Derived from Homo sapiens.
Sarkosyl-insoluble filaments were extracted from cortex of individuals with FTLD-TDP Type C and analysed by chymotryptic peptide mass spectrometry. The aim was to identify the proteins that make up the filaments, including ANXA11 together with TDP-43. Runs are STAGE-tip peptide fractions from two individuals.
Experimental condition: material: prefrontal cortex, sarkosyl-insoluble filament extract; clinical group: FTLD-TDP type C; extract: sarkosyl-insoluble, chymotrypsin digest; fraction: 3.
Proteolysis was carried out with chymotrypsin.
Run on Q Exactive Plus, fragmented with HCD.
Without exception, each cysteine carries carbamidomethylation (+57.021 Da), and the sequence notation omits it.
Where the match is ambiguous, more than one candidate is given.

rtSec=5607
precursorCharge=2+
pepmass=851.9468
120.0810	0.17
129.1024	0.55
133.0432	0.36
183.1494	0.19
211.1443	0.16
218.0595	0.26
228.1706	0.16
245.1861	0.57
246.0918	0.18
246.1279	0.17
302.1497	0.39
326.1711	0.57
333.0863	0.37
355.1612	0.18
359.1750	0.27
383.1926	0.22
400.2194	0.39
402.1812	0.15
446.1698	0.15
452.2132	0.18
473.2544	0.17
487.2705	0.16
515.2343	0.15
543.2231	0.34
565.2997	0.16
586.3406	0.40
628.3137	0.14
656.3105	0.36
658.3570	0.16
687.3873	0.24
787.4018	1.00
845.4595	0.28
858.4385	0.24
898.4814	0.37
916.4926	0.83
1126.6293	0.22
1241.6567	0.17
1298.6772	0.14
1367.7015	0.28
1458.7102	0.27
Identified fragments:
- 245.19: y2 +IL
- 787.40: y7
- 858.44: y8 +A
- 228.17: b2 +VK
- 473.25: b4 +NM
- 586.34: b5 +I
- 687.39: b6 +T
- 845.46: b8 +GT
- 916.49: b9 +A
- 1126.63: b11 +PL
- 1241.66: b12 +D
- 1298.68: b13 +G
- 1458.71: b14 +C
- 211.14: b2-NH3
- 898.48: b9-H2O
- 218.06: int. GC
- 246.09: int. NM
- 326.17: int. PLD
- 333.09: int. DGC
- 359.18: int. NMI
- 383.19: int. PLDG
- 446.17: int. LDGC
- 487.27: int. KNMI
- 543.22: int. PLDGC
- 656.31: int. PLDGCI
- 133.04: immonium C(cam)
Leading candidate: VKNMITGTAPLDGCIL
How sure: secure
Modified residues: only the fixed ones | Formula: C73H127N19O23S2 | Precursor error: -0.2 ppm | Matched intensity: 72% | Cleavages seen: 10 of 15 | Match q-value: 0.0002 | Source protein: Elongation factor Tu, mitochondrial (TUFM, P49411) | Position in protein: 137-152